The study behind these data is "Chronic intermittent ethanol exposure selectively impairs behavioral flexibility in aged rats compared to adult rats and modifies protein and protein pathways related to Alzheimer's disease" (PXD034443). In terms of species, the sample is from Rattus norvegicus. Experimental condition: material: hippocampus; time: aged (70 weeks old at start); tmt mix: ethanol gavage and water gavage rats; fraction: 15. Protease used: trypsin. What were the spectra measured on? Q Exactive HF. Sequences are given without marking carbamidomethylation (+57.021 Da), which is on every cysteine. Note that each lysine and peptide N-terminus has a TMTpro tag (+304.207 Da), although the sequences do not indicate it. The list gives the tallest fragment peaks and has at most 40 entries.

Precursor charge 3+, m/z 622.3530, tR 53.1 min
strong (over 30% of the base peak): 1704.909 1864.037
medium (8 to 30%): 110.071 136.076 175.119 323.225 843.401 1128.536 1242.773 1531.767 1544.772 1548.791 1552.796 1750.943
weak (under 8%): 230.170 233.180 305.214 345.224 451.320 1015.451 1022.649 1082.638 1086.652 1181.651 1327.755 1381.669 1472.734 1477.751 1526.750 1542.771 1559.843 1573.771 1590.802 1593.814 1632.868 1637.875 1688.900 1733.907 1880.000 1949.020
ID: KLGDMSSYSIR
P(correct): 99%
Theoretical neutral mass: 1864.0374 Da; Precursor mass error: -0.1 ppm; Explained intensity: 18%; From protein: Tumor protein D54 (Tpd52l2, Q6PCT3); Protein's organism: Rattus norvegicus
Interpreted peaks: 136.08 is Y immonium | 175.12 is y1 | 305.21 is tag ion | 843.40 is y7 | 1015.45 is y9 | 1022.65 is b4 | 1128.54 is y10 | 1327.76 is b7 | 1559.84 is b9-18